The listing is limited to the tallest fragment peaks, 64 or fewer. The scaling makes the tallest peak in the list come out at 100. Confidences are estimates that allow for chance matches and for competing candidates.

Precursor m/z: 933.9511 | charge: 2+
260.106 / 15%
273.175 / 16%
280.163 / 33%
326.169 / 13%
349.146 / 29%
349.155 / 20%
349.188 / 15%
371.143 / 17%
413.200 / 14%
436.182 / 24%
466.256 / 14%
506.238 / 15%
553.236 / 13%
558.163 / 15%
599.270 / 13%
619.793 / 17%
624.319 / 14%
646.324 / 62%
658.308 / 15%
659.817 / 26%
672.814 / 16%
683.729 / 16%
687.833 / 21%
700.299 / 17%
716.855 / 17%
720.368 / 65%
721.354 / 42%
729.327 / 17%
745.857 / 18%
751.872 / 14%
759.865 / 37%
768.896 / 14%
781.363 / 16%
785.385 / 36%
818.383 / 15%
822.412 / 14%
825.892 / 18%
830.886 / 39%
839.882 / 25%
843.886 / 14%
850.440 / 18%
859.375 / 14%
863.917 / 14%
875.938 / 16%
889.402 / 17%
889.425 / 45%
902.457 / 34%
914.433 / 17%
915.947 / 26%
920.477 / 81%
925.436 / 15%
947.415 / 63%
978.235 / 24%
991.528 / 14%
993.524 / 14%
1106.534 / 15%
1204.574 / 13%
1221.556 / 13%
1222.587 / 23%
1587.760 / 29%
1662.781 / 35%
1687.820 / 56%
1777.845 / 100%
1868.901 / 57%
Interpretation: DHTGLPVTVADDPLSC(cam)VA (near certain, 99%)
Formula: C79H127N21O29S; Mass error: +2.5 ppm; Explained intensity: 45%; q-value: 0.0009; Organism: Caulobacter vibrioides; Specificity: one end was not made by the enzyme
Marked peaks: 1777.845: b17, 920.477: b9, 720.368: b7, 947.415: y9, 646.324: y6, 889.425: b17^2+, 830.886: b16-H2O^2+, 759.865: b15^2+, 902.457: b9-H2O, 659.817: b13^2+, 839.882: b16^2+, 436.182: y4, 349.155: y3, 506.238: b5-H2O, 1106.534: b11, 260.106: C(cam)V internal, 925.436: prec-NH3^2+, 991.528: b10, 413.200: DPLS internal, 1221.556: b12, 326.169: DPL internal

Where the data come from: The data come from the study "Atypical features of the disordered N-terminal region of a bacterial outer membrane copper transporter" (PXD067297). The biological material was derived from Caulobacter vibrioides NA1000. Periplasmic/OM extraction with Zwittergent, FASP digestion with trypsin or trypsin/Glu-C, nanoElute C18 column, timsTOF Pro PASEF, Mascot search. Sample conditions: strain: NA1000; medium: PYE. enzyme=trypsin. The spectra were recorded on timsTOF Pro.